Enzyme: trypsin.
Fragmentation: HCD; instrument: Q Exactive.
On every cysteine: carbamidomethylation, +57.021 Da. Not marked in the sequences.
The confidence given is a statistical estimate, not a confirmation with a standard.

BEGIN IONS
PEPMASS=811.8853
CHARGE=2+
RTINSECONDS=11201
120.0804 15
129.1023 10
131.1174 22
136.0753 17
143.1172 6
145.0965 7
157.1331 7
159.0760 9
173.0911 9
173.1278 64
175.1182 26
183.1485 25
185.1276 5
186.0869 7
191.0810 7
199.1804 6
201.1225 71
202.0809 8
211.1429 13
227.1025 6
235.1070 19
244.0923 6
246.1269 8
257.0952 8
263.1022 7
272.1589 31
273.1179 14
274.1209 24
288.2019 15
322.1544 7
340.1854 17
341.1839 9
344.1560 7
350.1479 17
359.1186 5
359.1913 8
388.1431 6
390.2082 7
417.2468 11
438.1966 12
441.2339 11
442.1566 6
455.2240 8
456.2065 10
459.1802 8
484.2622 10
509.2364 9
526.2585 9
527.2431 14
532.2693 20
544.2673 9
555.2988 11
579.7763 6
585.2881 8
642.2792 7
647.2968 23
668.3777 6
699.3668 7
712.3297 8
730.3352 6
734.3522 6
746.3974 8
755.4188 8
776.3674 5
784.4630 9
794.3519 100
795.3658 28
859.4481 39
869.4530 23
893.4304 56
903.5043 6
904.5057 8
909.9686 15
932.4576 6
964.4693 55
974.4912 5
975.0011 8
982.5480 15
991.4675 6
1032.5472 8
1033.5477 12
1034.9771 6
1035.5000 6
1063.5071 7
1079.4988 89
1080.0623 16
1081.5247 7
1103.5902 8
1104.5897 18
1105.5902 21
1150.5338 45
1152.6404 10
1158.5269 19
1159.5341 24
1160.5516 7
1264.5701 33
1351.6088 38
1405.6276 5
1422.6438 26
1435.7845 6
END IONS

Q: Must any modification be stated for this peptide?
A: No reportable modification.

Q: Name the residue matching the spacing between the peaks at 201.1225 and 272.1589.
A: The residue matching the gap of 71.0364 is alanine (A), residue mass 71.0371.

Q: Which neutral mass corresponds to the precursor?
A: 1621.756 Da [(m/z − 1.00728) × 2].

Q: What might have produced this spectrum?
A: SLASNADAVFDDELR [high]

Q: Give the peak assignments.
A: {"175.1182": "y1", "288.2019": "y2", "417.2468": "y3", "532.2693": "y4", "647.2968": "y5", "893.4304": "y7", "964.4693": "y8", "1079.4988": "y9", "1150.5338": "y10", "1264.5701": "y11", "1351.6088": "y12", "1422.6438": "y13", "201.1225": "b2", "272.1589": "b3", "359.1913": "b4", "544.2673": "b6", "730.3352": "b8", "1405.6276": "y13-NH3", "341.1839": "b4-H2O", "455.2240": "b5-H2O", "456.2065": "b5-NH3", "526.2585": "b6-H2O", "527.2431": "b6-NH3", "712.3297": "b8-H2O", "173.1278": "a2", "157.1331": "int(LA-CO)", "159.0760": "int(AS)", "185.1276": "int(LA)", "186.0869": "int(NA)", "202.0809": "int(SN)", "235.1070": "int(FD-CO)", "263.1022": "int(FD)", "273.1179": "int(ASN)", "344.1560": "int(ASNA)", "388.1431": "int(SNAD)", "120.0804": "imm F"}

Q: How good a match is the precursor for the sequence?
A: Calculated m/z 811.8865 implies an error of -1.4 ppm.